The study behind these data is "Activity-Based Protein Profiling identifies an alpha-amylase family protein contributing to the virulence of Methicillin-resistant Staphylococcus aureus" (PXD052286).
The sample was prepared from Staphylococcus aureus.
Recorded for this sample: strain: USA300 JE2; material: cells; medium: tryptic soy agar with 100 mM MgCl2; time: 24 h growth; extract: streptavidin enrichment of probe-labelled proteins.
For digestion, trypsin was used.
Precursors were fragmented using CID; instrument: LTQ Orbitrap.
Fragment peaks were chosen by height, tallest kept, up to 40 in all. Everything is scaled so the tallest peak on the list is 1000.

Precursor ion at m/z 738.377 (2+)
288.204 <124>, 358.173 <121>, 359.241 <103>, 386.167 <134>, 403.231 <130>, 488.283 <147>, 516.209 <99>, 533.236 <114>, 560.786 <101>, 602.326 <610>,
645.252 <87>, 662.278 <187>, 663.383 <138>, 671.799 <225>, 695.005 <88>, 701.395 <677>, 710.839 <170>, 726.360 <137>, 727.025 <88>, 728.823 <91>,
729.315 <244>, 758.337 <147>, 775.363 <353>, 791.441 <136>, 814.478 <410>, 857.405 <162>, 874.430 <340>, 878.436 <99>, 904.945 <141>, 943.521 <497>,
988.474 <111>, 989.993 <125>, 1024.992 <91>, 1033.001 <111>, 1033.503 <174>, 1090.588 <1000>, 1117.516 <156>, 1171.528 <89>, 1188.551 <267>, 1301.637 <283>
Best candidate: GDNVFEIVNEAIR - confident
Elemental formula: C64H102N18O22
Calculated mass: 1474.7416 Da
Share of listed intensity explained: 73%
Bond coverage: 9 of 12
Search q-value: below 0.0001
Peak labels: {"y2": 288.20, "a4": 358.17, "y3": 359.24, "b4": 386.17, "y4": 488.28, "b5-NH3": 516.21, "b5": 533.24, "y5": 602.33, "b6-NH3": 645.25, "b6": 662.28, "y6": 701.40, "b7-NH3": 758.34, "b7": 775.36, "y7": 814.48, "b8-NH3": 857.41, "b8": 874.43, "y8": 943.52, "b9": 988.47, "y9": 1090.59, "b10": 1117.52, "b11-NH3": 1171.53, "b11": 1188.55, "b12": 1301.64}